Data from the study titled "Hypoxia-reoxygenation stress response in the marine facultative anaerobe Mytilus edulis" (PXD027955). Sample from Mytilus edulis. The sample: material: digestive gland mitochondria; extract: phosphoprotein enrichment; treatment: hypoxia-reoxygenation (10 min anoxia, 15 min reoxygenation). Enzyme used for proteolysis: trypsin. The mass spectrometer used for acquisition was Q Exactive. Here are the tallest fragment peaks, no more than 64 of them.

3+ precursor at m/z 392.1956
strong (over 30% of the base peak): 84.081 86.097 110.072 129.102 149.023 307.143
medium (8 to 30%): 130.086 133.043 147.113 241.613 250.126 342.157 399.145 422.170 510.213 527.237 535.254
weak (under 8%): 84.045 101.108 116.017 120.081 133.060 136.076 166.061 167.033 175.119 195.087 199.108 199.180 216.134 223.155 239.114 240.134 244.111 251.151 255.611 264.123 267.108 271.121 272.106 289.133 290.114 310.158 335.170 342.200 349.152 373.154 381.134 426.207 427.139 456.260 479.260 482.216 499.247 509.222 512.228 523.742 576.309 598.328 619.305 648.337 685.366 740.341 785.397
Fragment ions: 147.11 [y_1 +K], 307.14 [y_2 +C(+57.02)], 422.17 [y_3 +D], 535.25 [y_4 +L], 648.34 [y_5 +I], 785.40 [y_6 +H], 523.74 [y_8++ +C(+57.02)T], 289.13 [b_2 +KC(+57.02)], 527.24 [b_4 +TH], 264.12 [b_4++], 129.10 [y_1-H2O], 130.09 [y_1-NH3], 290.11 [y_2-NH3], 271.12 [b_2-H2O], 272.11 [b_2-NH3], 373.15 [b_3-NH3], 510.21 [b_4-NH3], 255.61 [b_4-NH3++], 426.21 [b_7-NH3++], 101.11 [a_1], 499.25 [a_4], 223.16 [internal-HI-CO], 239.11 [internal-TH], 251.15 [internal-HI], 342.20 [internal-ILD], 381.13 [internal-C(+57.02)TH-H2O], 399.15 [internal-C(+57.02)TH], 479.26 [internal-HILD], 512.23 [internal-C(+57.02)THI], 84.08 [immonium K-NH3], 86.10 [immonium L/I], 110.07 [immonium H], 133.04 [immonium C(cam)]
Peptide: KC(+57.02)THILDC(+57.02)K
Match probability: 0.99
Mods: carbamidomethylation on C2 and carbamidomethylation on C8
Molecular formula: C48H83N15O15S2
Mass error: +1.3 ppm
Bonds covered: 8 of 8
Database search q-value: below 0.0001
Protein: Calcium-transporting ATPase (MEDL_42042, A0A8S3TCB2)
Location: 618-626
Precursor neutral mass: 1173.565 Da
Order not shown by the fragments: none